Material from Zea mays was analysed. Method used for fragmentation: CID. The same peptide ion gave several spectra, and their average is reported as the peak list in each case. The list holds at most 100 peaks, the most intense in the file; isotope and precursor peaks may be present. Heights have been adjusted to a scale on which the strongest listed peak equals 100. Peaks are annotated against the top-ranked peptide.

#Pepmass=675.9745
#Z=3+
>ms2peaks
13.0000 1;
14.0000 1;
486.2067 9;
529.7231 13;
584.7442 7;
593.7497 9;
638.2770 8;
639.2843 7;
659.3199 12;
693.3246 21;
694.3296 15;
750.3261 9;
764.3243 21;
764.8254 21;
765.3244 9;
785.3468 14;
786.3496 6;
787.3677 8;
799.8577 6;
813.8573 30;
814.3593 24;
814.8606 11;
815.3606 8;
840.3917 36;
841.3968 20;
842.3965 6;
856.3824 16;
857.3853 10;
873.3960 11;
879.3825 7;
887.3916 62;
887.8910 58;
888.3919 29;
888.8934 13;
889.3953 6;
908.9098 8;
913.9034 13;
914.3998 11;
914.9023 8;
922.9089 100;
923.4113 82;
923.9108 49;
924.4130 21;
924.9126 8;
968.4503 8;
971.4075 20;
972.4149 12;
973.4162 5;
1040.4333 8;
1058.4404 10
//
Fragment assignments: 693.3246 = y6, 840.3917 = y7 +F, 968.4503 = y8 +Q, 638.2770 = b7, 785.3468 = b8 +F, 856.3824 = b9 +A, 971.4075 = b10 +D, 486.2067 = b10^2+, 1058.4404 = b11 +S, 529.7231 = b11^2+, 593.7497 = b12^2+ +Q, 764.3243 = b15^2+ +FGH, 813.8573 = b16^2+ +V, 887.3916 = b17^2+ +F, 922.9089 = b18^2+ +A, 750.3261 = y13-H2O^2+, 1040.4333 = b11-H2O, 584.7442 = b12-H2O^2+, 913.9034 = b18-H2O^2+, 639.2843 = b7 isotope, 694.3296 = y6 isotope, 764.8254 = b15^2+ isotope, 765.3244 = b15^2+ 2nd isotope, 786.3496 = b8 isotope, 814.3593 = b16^2+ isotope, 814.8606 = b16^2+ 2nd isotope, 815.3606 = b16^2+ 3rd isotope, 841.3968 = y7 isotope, 842.3965 = y7 2nd isotope, 857.3853 = b9 isotope, 887.8910 = b17^2+ isotope, 888.3919 = b17^2+ 2nd isotope, 888.8934 = b17^2+ 3rd isotope, 914.3998 = b18-H2O^2+ isotope, 914.9023 = b18-H2O^2+ 2nd isotope, 923.4113 = b18^2+ isotope, 923.9108 = b18^2+ 2nd isotope, 924.4130 = b18^2+ 3rd isotope, 972.4149 = b10 isotope, 973.4162 = b10 2nd isotope
Candidate peptides:
1. SGGGIHEFADSQFGHVFAY | near certain
PTMs: none; Chemical formula: C93H124N24O28; Theoretical neutral mass: 2024.9017 Da; Matched intensity: 93%; Bonds covered: 11 of 18; Residues the ladder does not order: S1-E7, G14-H15